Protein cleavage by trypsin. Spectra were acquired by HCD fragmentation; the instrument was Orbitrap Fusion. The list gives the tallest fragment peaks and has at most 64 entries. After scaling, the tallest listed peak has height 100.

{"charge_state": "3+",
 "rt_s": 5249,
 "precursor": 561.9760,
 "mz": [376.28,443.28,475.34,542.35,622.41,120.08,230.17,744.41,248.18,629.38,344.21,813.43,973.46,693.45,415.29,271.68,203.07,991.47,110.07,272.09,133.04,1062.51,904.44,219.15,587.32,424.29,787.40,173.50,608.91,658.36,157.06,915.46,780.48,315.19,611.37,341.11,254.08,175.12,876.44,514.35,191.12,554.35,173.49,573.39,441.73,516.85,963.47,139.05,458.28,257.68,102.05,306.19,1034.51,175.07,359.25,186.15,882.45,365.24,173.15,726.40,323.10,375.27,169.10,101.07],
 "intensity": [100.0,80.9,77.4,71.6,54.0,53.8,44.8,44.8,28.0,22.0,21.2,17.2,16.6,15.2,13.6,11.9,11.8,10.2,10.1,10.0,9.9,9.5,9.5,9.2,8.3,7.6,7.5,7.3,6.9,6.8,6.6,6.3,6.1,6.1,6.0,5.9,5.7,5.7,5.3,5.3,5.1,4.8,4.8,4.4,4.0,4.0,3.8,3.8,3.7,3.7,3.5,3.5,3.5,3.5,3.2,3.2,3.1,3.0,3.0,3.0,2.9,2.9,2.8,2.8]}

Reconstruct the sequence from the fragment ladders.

Precursor m/z 561.9760, charge 3+, neutral mass 1682.906 Da.

Here is the y series, read from the C-terminus and starting from water plus a proton (19.018):
y1 376.28: +357.26 = K(+229.16)
y2 475.34: +99.06 = V
y3 622.41: +147.07 = F
y4 693.45: +71.04 = A
y5 780.48: +87.03 = S
Last y ion to MH+: 903.43 = residues left unassigned

Take a proton (1.007) as the start and read the b series from the N-terminus:
b1 344.21: +343.20 = N with the terminal +229.16
b2 443.28: +99.07 = V
b3 542.35: +99.07 = V
b4 629.38: +87.03 = S
b5 744.41: +115.03 = D
b6 904.44: +160.03 = C(+57.02)
b7 991.47: +87.03 = S
b8 1062.51: +71.04 = A
Going from the last b ion to the whole peptide (MH+ minus water): 603.39 = residues left unassigned

The sequence assigned to this spectrum is [TMT6plex]-NVVSDC[Carbamidomethyl]SAFVK[TMT6plex], and its computed mass is 1682.907 Da.

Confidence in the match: near certain, 99%
Assignments: 120.08 imm F, 133.04 imm C(cam), 175.07 internal SD-CO, 203.07 internal SD, 230.17 intact tag, 344.21 b1, 359.25 y1-NH3, 376.28 y1, 415.29 a2, 443.28 b2, 475.34 y2, 514.35 a3, 542.35 b3, 611.37 b4-H2O, 622.41 y3, 629.38 b4, 693.45 y4, 726.40 b5-H2O, 744.41 b5, 780.48 y5, 876.44 a6, 904.44 b6, 963.47 a7, 973.46 b7-H2O, 991.47 b7, 1034.51 a8, 1062.51 b8